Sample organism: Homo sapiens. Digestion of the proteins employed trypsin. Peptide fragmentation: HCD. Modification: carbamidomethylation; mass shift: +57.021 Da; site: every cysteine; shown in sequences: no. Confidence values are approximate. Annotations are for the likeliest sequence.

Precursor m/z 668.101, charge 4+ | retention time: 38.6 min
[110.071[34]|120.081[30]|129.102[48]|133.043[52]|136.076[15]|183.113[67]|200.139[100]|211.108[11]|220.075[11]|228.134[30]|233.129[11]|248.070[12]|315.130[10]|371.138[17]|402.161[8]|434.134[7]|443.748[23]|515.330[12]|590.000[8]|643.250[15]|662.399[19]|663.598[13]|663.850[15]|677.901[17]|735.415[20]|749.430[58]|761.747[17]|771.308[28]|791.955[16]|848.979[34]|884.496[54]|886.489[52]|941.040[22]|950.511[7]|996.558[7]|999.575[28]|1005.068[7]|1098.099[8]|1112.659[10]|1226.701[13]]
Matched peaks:
515.330  y4
662.399  y5 +F
749.430  y6 +S
886.489  y7 +H
443.748  y7++
999.575  y8 +L
1112.659  y9 +I
1226.701  y10 +N
677.901  y11++ +K
735.415  y12++ +D
791.955  y13++ +L
848.979  y14++ +N
884.496  y15++ +A
590.000  y15+++
941.040  y16++ +L
1005.068  y17++ +Q
1098.099  y19++ +GE
228.134  b2 +QV
996.558  y17-NH3++
211.108  b2-NH3
371.138  b3-NH3
643.250  b6-H2O
771.308  b7-H2O
200.139  a2
663.598  precursor-H2O++++
663.850  precursor-NH3++++
220.075  internal CS-CO
248.070  internal CS
315.130  internal GEQ
402.161  internal SGEQ
434.134  internal CSGE
110.071  imm H
120.081  imm F
133.043  imm C(cam)
Sequence: QVCSGEQLANLDKNILHSFVQLR
How sure: high, 99%
Formula: C115H189N35O36S
Share of listed intensity explained: 83%
Backbone bonds with an ion: 16 of 22
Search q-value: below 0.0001
Taxon: Homo sapiens
Precursor neutral mass: 2668.375 Da
Stretches of unproven order: Q1-V2, C3-S4, G5-E6, V20-R23